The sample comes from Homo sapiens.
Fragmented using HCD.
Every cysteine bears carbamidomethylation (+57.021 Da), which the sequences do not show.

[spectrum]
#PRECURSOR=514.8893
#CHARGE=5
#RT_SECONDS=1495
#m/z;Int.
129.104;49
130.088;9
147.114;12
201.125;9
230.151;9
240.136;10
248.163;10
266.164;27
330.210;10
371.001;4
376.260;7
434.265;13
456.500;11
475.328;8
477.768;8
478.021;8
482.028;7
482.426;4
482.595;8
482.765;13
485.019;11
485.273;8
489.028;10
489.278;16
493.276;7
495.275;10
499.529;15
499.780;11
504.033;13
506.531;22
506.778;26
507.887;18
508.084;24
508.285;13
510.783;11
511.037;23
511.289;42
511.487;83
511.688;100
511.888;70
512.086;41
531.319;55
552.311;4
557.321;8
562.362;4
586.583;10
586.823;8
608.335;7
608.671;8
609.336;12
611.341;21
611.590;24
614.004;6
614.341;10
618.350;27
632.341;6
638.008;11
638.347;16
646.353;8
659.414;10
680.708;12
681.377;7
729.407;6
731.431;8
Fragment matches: {"y_1 +K": 147.114, "y_2 +T": 248.163, "y_4 +SV": 434.265, "y_5 +P": 531.319, "y_5++": 266.164, "y_6 +S": 618.350, "y_7 +I": 731.431, "y_10++ +DKE": 552.311, "y_13++ +PEK": 729.407, "b_8++": 493.276, "b_9++ +K": 557.321, "b_15+++": 614.004, "b_17+++ +IS": 680.708, "y_1-H2O": 129.104, "y_1-NH3": 130.088, "y_2-H2O": 230.151, "y_3-NH3": 330.210, "parent-H2O^5": 511.289, "parent-NH3^5": 511.487, "internal-VEKQ": 485.273, "parent-NH3^5 M+1": 511.688, "parent-NH3^5 M+2": 511.888, "parent-NH3^5 M+3": 512.086, "b_15+++ M+1": 614.341}
First choice: KVEKQDKEKPEKDKEISPSVTK
Certainty: 0.90
Mods: none
Chemical formula: C111H192N30O39
Source protein: RING1 and YY1-binding protein (RYBP, Q8N488)
Protein positions: 83-104
Measured neutral mass: 2569.410 Da